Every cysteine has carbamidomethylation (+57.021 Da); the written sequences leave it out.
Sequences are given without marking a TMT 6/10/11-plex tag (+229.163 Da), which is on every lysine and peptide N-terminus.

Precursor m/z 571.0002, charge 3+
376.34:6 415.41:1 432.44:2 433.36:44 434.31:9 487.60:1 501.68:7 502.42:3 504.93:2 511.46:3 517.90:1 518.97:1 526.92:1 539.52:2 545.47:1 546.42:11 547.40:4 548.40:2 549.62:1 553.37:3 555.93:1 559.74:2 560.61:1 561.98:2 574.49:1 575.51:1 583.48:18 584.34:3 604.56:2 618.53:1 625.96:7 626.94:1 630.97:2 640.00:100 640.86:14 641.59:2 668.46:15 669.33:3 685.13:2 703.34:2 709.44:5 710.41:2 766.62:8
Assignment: VCGTLLEYLGK
How sure: 90%
Chemical formula: C72[13C]8H133N15[15N]2O21S
Precursor error: -0.2 ppm
Share of listed intensity explained: 71%
From protein: SPRY domain-containing protein 3 (SPRYD3, Q8NCJ5)
Position in protein: 228-238
Protein's organism: Homo sapiens
Precursor neutral mass: 1709.979 Da
Stretches of unproven order: V1-E7
Annotation:
376.34: y1
433.36: y2
434.31: y2 isotope
546.42: y3
547.40: y3 isotope
583.48: b8 2+ or y8 2+
640.00: b9 2+
668.46: b10 2+
709.44: y4
710.41: y4 isotope

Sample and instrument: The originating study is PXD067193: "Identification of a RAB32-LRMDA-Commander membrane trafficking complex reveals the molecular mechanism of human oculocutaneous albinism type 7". Species sampled: Homo sapiens. Experimental condition: material: GFP-trap pulldown from cultured cells; treatment: GFP-trap pull-down; method: TMT 10plex, high-pH fractionated, SPS-MS3, Proteome Discoverer result file. Protein digestion was performed with trypsin. Peptide fragmentation: CID. Low-resolution MS/MS; allow 0.5 m/z on fragment masses.